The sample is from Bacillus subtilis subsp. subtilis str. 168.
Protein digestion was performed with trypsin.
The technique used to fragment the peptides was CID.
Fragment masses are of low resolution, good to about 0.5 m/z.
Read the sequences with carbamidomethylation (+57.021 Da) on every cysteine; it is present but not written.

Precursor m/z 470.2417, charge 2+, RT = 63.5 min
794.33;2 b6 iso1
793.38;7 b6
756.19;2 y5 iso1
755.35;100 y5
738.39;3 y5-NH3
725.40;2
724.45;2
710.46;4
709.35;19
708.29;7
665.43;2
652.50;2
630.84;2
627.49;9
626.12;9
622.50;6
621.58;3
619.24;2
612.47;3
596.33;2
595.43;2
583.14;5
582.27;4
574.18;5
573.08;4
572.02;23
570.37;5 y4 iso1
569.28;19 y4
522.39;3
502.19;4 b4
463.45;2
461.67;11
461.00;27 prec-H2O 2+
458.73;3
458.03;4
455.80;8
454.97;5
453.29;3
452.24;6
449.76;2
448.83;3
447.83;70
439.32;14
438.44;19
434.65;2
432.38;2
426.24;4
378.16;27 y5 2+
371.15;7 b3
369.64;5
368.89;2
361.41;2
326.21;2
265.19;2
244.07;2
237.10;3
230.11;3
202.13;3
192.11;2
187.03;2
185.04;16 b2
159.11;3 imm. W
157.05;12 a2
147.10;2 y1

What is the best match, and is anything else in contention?
#1 ALWMYQK | near certain, 99%

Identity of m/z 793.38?
m/z 793.38 is due to b6, that is, the first 6 residues (ALWMYQ), charge 1+.

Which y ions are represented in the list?
y1, y4 and y5.